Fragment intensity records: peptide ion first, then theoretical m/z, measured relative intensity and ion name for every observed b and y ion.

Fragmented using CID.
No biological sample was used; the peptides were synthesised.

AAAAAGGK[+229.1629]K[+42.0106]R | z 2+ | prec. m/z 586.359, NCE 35
175.1190/10 = y1
214.1186/23 = b3
285.1557/31 = b4
345.2245/6 = y2
356.1928/10 = b5
408.7663/28 = y5²⁺
413.2143/5 = b6
414.2505/9 = b8²⁺
444.2849/47 = y6²⁺
470.2358/7 = b7
479.8034/60 = y7²⁺
499.3032/20 = b9²⁺
515.3220/100 = y8²⁺
550.8405/49 = y9²⁺
702.4824/4 = y3
759.5038/19 = y4
816.5253/64 = y5
827.4937/33 = b8
887.5624/60 = y6
958.5995/21 = y7
997.5992/62 = b9
1029.6366/6 = y8
1100.6737/1 = y9

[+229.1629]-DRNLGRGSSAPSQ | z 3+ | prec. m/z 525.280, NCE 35
234.1084/7 = y2
251.1528/8 = b2²⁺
308.1742/15 = b3²⁺
331.1612/23 = y3
345.1971/33 = b1
402.1983/4 = y4
423.7068/1 = y9²⁺
471.2776/39 = b6²⁺
480.2489/2 = y10²⁺
489.2303/4 = y5
499.7883/11 = b7²⁺
501.2982/4 = b2
543.3043/4 = b8²⁺
576.2624/1 = y6
586.8203/13 = b9²⁺
615.3412/50 = b3
622.3389/100 = b10²⁺
633.2839/2 = y7
670.8652/6 = b11²⁺
714.3813/49 = b12²⁺
846.4064/2 = y9
959.4905/8 = y10
1073.5334/2 = y11

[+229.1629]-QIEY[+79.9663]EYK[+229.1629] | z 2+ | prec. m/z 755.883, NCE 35
358.2288/80 = b1
376.2757/46 = y1
471.3128/47 = b2
520.7306/1 = y5²⁺
539.3391/60 = y2
577.2726/2 = y6²⁺
600.3555/56 = b3
668.3817/17 = y3
843.3851/14 = b4
911.4113/48 = y4
972.4277/52 = b5
1040.4539/20 = y5
1135.4910/36 = b6
1153.5380/100 = y6

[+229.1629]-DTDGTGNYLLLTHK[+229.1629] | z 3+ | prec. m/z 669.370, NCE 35
257.1710/16 = y2²⁺
307.6948/15 = y3²⁺
345.1971/5 = b1
364.2368/12 = y4²⁺
376.2757/59 = y1
420.7789/10 = y5²⁺
446.2448/1 = b2
477.3209/7 = y6²⁺
513.3347/96 = y2
558.8525/4 = y7²⁺
561.2718/31 = b3
614.3823/100 = y3
615.8740/38 = y8²⁺
618.2932/10 = b4
644.3848/2 = y9²⁺
719.3409/10 = b5
723.4193/53 = y11²⁺
727.4664/49 = y4
776.3624/6 = b6
780.9328/4 = y12²⁺
815.9174/11 = b13²⁺
831.4567/6 = y13²⁺
840.5505/36 = y5
890.4053/38 = b7
953.6345/7 = y6
1053.4686/35 = b8
1166.5527/27 = b9
1279.6367/19 = b10
1392.7208/5 = b11
1493.7686/4 = b12

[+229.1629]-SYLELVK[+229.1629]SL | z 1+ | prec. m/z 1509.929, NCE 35
480.2656/18 = b2
576.3918/48 = y3
593.3496/25 = b3
675.4603/29 = y4
722.3922/100 = b4
788.5443/34 = y5
835.4763/98 = b5
917.5869/20 = y6
934.5447/89 = b6
1030.6710/8 = y7
1193.7343/9 = y8
1291.8026/88 = b7
1378.8346/25 = b8

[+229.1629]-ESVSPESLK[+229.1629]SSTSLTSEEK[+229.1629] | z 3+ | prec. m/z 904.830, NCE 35
359.2128/21 = b1
376.2757/42 = y1
446.2448/21 = b2
505.3183/32 = y2
545.3132/29 = b3
605.8218/3 = y9²⁺
632.3453/39 = b4
634.3609/18 = y3
708.4109/53 = b9²⁺
721.3929/34 = y4
729.3980/5 = b5
751.9269/21 = b10²⁺
795.4430/29 = b11²⁺
822.4406/63 = y5
827.9668/32 = y11²⁺
845.9668/34 = b12²⁺
858.4406/34 = b6
884.5089/82 = y12²⁺
889.4828/45 = b13²⁺
928.0248/53 = y13²⁺
935.5247/18 = y6
946.0248/50 = b14²⁺
992.5461/11 = y14²⁺
996.5487/32 = b15²⁺
1022.5567/29 = y7
1040.0647/18 = b16²⁺
1041.0725/100 = y15²⁺
1058.5568/8 = b8
1084.5885/79 = y16²⁺
1104.5861/47 = b17²⁺
1123.6044/16 = y8
1134.1228/18 = y17²⁺
1169.1073/76 = b18²⁺
1177.6388/92 = y18²⁺
1210.6365/24 = y9
1297.6685/21 = y10
1415.8146/5 = b9
1589.8787/3 = b11
1654.9264/8 = y11

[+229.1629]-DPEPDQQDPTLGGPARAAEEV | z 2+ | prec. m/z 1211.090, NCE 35
345.1971/7 = b1
518.2457/1 = y5
571.2925/9 = b3
668.3453/1 = b4
755.8784/4 = y15²⁺
783.3722/29 = b5
842.4366/3 = y8
899.4581/3 = y9
911.4308/2 = b6
925.9476/5 = y18²⁺
952.4710/4 = b16²⁺
956.4796/9 = y10
987.9896/2 = b17²⁺
990.4689/3 = y19²⁺
1023.5081/5 = b18²⁺
1039.4894/14 = b7
1069.5636/3 = y11
1088.0294/8 = b19²⁺
1154.5164/81 = b8
1251.5691/1 = b9
1267.6641/100 = y13
1382.6910/4 = y14
1465.7008/2 = b11
1522.7223/2 = b12
1638.8082/11 = y16
1850.8879/8 = y18

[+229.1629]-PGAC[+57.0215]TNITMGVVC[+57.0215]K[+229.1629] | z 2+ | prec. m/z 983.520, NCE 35
327.2230/1 = b1
376.2757/25 = y1
384.2444/12 = b2
455.2816/17 = b3
512.2800/2 = y7²⁺
536.3064/70 = y2
568.8221/2 = y8²⁺
615.3122/19 = b4
625.8436/4 = y9²⁺
635.3748/48 = y3
676.3674/2 = y10²⁺
716.3599/15 = b5
734.4432/11 = y4
756.3827/5 = y11²⁺
791.4647/63 = y5
820.4120/2 = y13²⁺
830.4028/63 = b6
922.5052/48 = y6
943.4869/100 = b7
1023.5529/68 = y7
1044.5345/33 = b8
1136.6370/22 = y8
1175.5751/27 = b9
1232.5964/28 = b10
1250.6798/22 = y9
1331.6649/55 = b11
1351.7275/21 = y10
1430.7333/43 = b12
1511.7582/24 = y11
1582.7953/10 = y12
1590.7639/17 = b13
1639.8168/10 = y13

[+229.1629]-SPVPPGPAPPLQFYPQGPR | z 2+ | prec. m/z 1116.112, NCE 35
317.2022/1 = b1
513.3234/20 = b3
554.3045/4 = y5
610.3762/1 = b4
650.3458/6 = y11²⁺
717.3679/2 = y6
762.9016/4 = y14²⁺
764.4504/3 = b6
811.4279/2 = y15²⁺
859.9543/100 = y16²⁺
861.5032/1 = b7
864.4363/2 = y7
909.4885/1 = y17²⁺
932.5403/7 = b8
958.0149/3 = y18²⁺
992.4948/2 = y8
1029.5930/1 = b9
1202.6317/2 = y10
1299.6844/15 = y11
1367.7885/1 = b12
1370.7216/2 = y12
1467.7743/6 = y13
1514.8568/2 = b13
1524.7958/6 = y14
1621.8485/7 = y15
1677.9202/3 = b14
1718.9012/33 = y16
1817.9697/1 = y17
1915.0225/6 = y18

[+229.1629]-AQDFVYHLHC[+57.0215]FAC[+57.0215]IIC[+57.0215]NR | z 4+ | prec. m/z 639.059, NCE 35
281.6419/4 = y4²⁺
289.1619/2 = y2
301.2073/1 = b1
338.1840/1 = y5²⁺
418.1993/9 = y6²⁺
447.5698/2 = b9³⁺
449.1925/37 = y3
450.8670/3 = y10³⁺
453.7178/4 = y7²⁺
500.9134/29 = b10³⁺
527.2521/3 = y8²⁺
534.2480/3 = y12³⁺
544.2928/24 = b3
545.7796/14 = b7²⁺
549.9362/48 = b11³⁺
562.2766/87 = y4
573.6152/100 = b12³⁺
588.6024/11 = y13³⁺
602.3217/16 = b8²⁺
607.2674/16 = y9²⁺
621.6252/7 = y14³⁺
626.9587/57 = b13³⁺
664.6534/21 = b14³⁺
670.8511/40 = b9²⁺
675.3607/44 = y5
691.3613/11 = b4
702.3481/8 = b15³⁺
732.3389/8 = y11²⁺
750.8664/22 = b10²⁺
751.6765/7 = y17³⁺
755.6917/1 = b16³⁺
790.4297/10 = b5
793.7060/3 = b17³⁺
800.8683/15 = y12²⁺
824.4006/8 = b11²⁺
835.3913/41 = y6
859.9192/60 = b12²⁺
882.4000/20 = y13²⁺
906.4284/13 = y7
931.9342/5 = y14²⁺
939.9345/43 = b13²⁺
953.4930/3 = b6
996.4765/20 = b14²⁺
1053.4968/6 = y8
1203.6360/1 = b8

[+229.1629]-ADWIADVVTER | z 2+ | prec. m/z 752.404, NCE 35
301.2073/8 = b1
405.2092/3 = y3
416.2343/63 = b2
504.2776/3 = y4
602.3136/18 = b3
603.3461/100 = y5
715.3976/19 = b4
718.3730/6 = y6
786.4348/8 = b5
789.4101/12 = y7
901.4617/95 = b6
902.4942/65 = y8
1000.5301/15 = b7
1088.5735/52 = y9
1099.5985/13 = b8
1200.6462/2 = b9
1203.6005/10 = y10
1329.6888/8 = b10

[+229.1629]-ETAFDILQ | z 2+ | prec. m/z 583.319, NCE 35
260.1605/23 = y2
359.2128/2 = b1
373.2445/2 = y3
460.2605/1 = b2
488.2715/4 = y4
531.2976/5 = b3
635.3399/2 = y5
678.3660/5 = b4
793.3929/10 = b5
906.4770/61 = b6
1019.5611/100 = b7

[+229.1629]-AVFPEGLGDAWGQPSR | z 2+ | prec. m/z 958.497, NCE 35
301.2073/14 = b1
359.2037/7 = y3
400.2757/33 = b2
487.2623/1 = y4
544.2838/4 = y5
547.3442/46 = b3
644.3969/2 = b4
685.3284/2 = y13²⁺
730.3631/4 = y6
773.4395/20 = b5
801.4002/100 = y7
830.4610/6 = b6
916.4272/6 = y8
943.5450/10 = b7
973.4486/9 = y9
1000.5665/3 = b8
1086.5327/3 = y10
1115.5934/52 = b9
1143.5542/26 = y11
1186.6306/6 = b10
1272.5967/5 = y12
1369.6495/72 = y13
1372.7098/7 = b11
1429.7313/2 = b12
1516.7179/26 = y14
1557.7899/10 = b13
1615.7864/10 = y15